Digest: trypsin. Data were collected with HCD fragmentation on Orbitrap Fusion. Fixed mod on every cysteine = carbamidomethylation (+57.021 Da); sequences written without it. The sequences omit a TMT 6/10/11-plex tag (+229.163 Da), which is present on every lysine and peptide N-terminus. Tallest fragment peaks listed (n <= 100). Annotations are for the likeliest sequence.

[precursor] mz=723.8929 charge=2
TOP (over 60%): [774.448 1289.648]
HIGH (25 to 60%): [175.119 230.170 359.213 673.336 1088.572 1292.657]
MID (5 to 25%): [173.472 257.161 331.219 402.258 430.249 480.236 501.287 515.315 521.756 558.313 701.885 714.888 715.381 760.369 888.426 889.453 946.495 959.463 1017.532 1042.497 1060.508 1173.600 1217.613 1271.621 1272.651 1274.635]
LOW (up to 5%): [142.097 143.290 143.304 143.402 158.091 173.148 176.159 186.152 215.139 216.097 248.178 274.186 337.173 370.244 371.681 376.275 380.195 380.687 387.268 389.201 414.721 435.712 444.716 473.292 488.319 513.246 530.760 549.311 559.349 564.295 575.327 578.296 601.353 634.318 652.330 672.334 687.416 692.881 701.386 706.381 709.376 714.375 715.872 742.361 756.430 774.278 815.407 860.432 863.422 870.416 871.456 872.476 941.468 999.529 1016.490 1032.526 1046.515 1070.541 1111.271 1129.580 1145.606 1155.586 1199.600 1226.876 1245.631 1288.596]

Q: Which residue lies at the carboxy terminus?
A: R = arginine.

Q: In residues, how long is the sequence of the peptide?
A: Length: 12 residues.

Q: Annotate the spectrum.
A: y1 at 175.119, y2 at 274.186, y3 at 387.268, y4 at 488.319, y6 at 687.416, y7 at 774.448, y9 at 946.495, y10 at 1017.532, y11 at 1088.572, b1 at 359.213, b2 at 430.249, b3 at 501.287, b4 at 558.313, b5 at 673.336, b6 at 760.369, b7 at 888.426, b8 at 959.463, b9 at 1060.508, b10 at 1173.600, b11 at 1272.651, y1-NH3 at 158.091, y2-NH3 at 257.161, y3-NH3 at 370.244, y7-H2O at 756.430, y8-H2O at 871.456, y10-H2O at 999.529, b6-H2O at 742.361, b7-H2O at 870.416, b9-H2O at 1042.497, b10-H2O at 1155.586, a1 at 331.219, a2 at 402.258, a3 at 473.292, a7 at 860.432, a10 at 1145.606, prec-H2O^2+ at 714.888, prec-NH3^2+ at 715.381, TL internal at 215.139, SQ internal at 216.097, intact tag at 230.170

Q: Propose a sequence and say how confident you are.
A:
1. EAAGDSQATLVR, confident

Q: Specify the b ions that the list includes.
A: b1, b2, b3, b4, b5, b6, b7, b8, b9, b10 and b11.

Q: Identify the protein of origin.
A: Diacylglycerol kinase (CHLRE_07g325550v5, A0A2K3DJB5), residues 115 to 126.

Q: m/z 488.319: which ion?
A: Ion y4 is the peak at m/z 488.319: the last 4 residues (TLVR), charge 1+.

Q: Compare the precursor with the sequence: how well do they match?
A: The calculated m/z equals 723.8911; accordingly, the error equals +2.4 ppm.